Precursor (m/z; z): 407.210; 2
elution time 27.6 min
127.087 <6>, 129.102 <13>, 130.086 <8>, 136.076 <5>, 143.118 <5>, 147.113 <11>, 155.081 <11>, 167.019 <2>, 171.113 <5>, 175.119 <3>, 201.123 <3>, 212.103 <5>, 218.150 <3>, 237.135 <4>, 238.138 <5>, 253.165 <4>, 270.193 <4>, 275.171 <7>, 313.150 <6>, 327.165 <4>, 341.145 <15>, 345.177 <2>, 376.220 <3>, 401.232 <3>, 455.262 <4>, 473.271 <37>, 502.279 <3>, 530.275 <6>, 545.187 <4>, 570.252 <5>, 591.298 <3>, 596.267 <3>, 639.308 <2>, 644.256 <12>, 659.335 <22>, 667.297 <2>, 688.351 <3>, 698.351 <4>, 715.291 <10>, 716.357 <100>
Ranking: {"PGGEPTGAK": 0.99}
PTMs: none
Bond coverage: 8 of 8
Protein match: Zinc finger protein 696 (ZNF696, Q9H7X3)
Position in protein: 3-11
Protein's organism: Homo sapiens
Stretches of unproven order: none
Peaks accounted for:
716.36 → y8
473.27 → y5
659.34 → y7
341.15 → b4
129.10 → y1-H2O
147.11 → y1
155.08 → b2
130.09 → y1-NH3
275.17 → y3
127.09 → a2
313.15 → a4
212.10 → b3
327.17 → internal PTGA
455.26 → y5-H2O
698.35 → y8-H2O
596.27 → b7
376.22 → y4
201.12 → y2-NH3
218.15 → y2
667.30 → b8
639.31 → a8

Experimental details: Organism: Homo sapiens. Fragmentation: HCD.